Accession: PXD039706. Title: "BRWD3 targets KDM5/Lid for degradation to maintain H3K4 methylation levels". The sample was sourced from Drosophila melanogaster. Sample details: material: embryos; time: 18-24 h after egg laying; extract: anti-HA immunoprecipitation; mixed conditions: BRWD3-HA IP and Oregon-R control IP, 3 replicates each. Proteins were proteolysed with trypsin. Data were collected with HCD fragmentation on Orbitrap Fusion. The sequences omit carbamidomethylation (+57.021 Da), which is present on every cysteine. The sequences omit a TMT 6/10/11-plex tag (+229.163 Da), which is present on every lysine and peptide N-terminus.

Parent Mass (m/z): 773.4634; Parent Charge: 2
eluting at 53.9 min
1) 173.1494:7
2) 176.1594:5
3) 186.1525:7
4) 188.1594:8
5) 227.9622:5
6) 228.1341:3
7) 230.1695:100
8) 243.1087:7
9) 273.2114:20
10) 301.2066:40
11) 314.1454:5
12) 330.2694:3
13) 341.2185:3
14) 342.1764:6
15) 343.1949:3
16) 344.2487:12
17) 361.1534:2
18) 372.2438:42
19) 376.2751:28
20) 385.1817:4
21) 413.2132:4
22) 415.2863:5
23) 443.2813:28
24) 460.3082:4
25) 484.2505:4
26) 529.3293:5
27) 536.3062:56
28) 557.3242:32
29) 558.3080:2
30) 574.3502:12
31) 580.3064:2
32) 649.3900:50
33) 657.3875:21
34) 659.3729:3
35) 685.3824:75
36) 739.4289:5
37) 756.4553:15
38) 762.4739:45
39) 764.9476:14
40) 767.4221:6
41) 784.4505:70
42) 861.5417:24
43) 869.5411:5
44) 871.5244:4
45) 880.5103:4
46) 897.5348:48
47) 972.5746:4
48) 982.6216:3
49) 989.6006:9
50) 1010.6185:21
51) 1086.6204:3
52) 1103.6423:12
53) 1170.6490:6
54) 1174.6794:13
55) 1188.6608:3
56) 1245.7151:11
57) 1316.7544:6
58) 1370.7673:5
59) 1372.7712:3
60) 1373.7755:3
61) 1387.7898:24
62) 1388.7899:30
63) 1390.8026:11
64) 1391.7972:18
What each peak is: y1 +K at 376.2751, y2 +C at 536.3062, y3 +I at 649.3900, y4 +I at 762.4739, y5 +V at 861.5417, y6 +Q at 989.6006, y7 +N at 1103.6423, y8 +A at 1174.6794, y9 +A at 1245.7151, b1 +A at 301.2066, b2 +A at 372.2438, b3 +A at 443.2813, b4 +N at 557.3242, b5 +Q at 685.3824, b6 +V at 784.4505, b7 +I at 897.5348, b8 +I at 1010.6185, b9 +C at 1170.6490, y6-NH3 at 972.5746, y7-NH3 at 1086.6204, b6-NH3 at 767.4221, b7-NH3 at 880.5103, a1 at 273.2114, a2 at 344.2487, a3 at 415.2863, a4 at 529.3293, a5 at 657.3875, a6 at 756.4553, a7 at 869.5411, a8 at 982.6216, p-NH3++ at 764.9476, int(QV) at 228.1341, int(NQ) at 243.1087, int(ANQ) at 314.1454, int(QVI) at 341.2185, int(NQV) at 342.1764, int(AANQ) at 385.1817, int(ANQV) at 413.2132, intact tag at 230.1695
Candidates:
1) AAANQVIICK, 99%
Modified residues: only the fixed ones | Error: +0.5 ppm | Explained intensity: 83% | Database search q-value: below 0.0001 | From protein: FK506-binding protein 59 (Fkbp59, Q9VL78) | Residues: 366-375